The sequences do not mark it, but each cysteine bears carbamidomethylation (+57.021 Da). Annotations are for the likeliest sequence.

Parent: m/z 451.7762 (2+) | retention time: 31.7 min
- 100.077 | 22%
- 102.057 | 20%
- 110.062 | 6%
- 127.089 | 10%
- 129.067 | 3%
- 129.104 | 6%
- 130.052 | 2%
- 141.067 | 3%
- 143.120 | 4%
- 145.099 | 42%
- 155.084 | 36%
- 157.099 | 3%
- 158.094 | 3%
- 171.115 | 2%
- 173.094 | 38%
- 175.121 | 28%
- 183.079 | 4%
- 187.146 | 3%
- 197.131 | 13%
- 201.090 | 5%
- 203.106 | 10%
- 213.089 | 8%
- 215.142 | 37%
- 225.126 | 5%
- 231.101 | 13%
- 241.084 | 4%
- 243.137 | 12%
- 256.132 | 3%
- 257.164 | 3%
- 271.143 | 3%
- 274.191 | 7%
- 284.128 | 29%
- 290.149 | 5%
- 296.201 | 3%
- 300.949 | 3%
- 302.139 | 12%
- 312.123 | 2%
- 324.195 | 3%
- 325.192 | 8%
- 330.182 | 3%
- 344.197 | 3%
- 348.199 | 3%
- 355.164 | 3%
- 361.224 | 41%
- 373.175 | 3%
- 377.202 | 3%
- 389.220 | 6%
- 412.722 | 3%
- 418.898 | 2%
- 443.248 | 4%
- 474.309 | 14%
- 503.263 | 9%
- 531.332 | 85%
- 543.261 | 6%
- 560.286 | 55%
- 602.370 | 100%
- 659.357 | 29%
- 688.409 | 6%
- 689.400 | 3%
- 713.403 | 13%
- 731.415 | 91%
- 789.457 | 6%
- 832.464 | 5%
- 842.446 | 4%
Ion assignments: [(688.41, "y6+"), (789.46, "y7+"), (215.14, "b2+"), (197.13, "b2-H2O+"), (187.15, "a2+"), (443.25, "precursor-NH3++")]
Possible identities:
#1 ITNVQLSK (prob. 75%)
#2 anything else (prob. 25%)
Precursor neutral mass: 901.538 Da

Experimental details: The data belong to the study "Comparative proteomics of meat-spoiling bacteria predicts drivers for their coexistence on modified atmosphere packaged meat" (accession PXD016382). Recorded for this sample: material: bacterial cells; medium: meat simulation medium; time: exponential growth phase. The protein sample was treated with trypsin for digestion. These are HCD spectra acquired on Q Exactive HF-X.